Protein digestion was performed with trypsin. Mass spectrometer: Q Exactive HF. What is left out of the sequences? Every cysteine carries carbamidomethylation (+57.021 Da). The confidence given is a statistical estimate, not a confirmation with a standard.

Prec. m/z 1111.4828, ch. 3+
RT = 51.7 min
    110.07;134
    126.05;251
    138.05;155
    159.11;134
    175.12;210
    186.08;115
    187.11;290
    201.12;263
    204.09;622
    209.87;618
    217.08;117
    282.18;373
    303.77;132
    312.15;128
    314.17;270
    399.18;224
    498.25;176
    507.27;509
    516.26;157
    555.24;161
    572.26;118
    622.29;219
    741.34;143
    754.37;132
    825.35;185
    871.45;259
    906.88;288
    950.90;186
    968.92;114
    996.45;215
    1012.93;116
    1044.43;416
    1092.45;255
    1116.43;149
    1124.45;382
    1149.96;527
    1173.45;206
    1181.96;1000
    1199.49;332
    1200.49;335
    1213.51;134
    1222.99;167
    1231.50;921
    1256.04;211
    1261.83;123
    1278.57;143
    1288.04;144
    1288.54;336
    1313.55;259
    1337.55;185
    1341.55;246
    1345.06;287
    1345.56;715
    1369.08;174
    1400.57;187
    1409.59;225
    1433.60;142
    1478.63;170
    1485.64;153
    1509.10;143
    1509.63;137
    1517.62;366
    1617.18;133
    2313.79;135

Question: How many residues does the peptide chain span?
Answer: 30 residues long.

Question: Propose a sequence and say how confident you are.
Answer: VSLSEQNLVDCSTSYGNHGCQGGLM(+15.99)DNAFR, very strong

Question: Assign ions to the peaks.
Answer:
175.12 y1
507.27 y4
622.29 y5
996.45 y9
1341.55 y12
1478.63 y13
825.35 y15^2
906.88 y16^2
1044.43 y19^2
1124.45 y20^2
1181.96 y21^2
1231.50 y22^2
1288.04 y23^2
1345.06 y24^2
1617.18 y29^2
187.11 b2
516.26 b5
871.45 b8
1092.45 y20-CH4SO^2
1149.96 y21-CH4SO^2
1173.45 y21-NH3^2
1199.49 y22-CH4SO^2
1222.99 y22-NH3^2
1256.04 y23-CH4SO^2
1400.57 y25-NH3^2
282.18 b3-H2O
498.25 b5-H2O
741.34 b7-NH3
159.11 a2
201.12 internal SL
217.08 internal SE
110.07 imm(H)
1288.54 y23^2 isotope
1345.56 y24^2 isotope

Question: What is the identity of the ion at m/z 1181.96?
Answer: That peak, m/z 1181.96, is y21^2: the last 21 residues (DCSTSYGNHGCQGGLMDNAFR), charge 2+.